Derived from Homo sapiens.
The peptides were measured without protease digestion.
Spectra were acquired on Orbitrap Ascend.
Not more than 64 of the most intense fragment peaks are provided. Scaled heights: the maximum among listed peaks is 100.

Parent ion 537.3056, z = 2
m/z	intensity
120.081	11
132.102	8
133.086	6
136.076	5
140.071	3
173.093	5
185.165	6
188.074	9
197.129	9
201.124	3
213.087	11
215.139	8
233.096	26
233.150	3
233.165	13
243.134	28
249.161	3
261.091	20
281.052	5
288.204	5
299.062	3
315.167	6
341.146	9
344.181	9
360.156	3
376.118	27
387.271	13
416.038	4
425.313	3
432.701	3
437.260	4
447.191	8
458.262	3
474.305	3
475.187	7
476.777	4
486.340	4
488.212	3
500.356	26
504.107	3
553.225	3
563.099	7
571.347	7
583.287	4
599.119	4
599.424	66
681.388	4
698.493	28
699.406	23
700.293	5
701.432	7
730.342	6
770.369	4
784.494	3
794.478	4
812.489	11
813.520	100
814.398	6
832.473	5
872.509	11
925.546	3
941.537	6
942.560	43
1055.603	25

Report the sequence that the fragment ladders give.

Converting the precursor at m/z 537.3056 (2+) to neutral mass gives 1072.597 Da.

y ladder from the C-terminus, baseline water + proton = 19.018:
y1 132.102: +113.084 = L/I
y2 288.204: +156.102 = R
y3 387.271: +99.067 = V
y4 500.356: +113.085 = L/I
y5 599.424: +99.068 = V
y6 698.493: +99.069 = V
y7 813.520: +115.027 = D
y8 942.560: +129.040 = E
Delta (MH+ - last y): 131.04 = M

b series, read from the N-terminus, starting from a proton (1.007):
b2 261.091: +260.084 = a gap that fits E + M (order open)
b3 376.118: +115.027 = D
b4 475.187: +99.069 = V

The matched peptide reads MEDVVLVRI and has a calculated mass of 1072.595 Da. The mass differences alone cannot distinguish L from I.

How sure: firm
What each peak is:
y1	132.102
a2	233.096
b2	261.091
y2	288.204
b3	376.118
y3	387.271
a4	447.191
b4	475.187
y4	500.356
y5	599.424
y6	698.493
y7	813.520
y8	942.560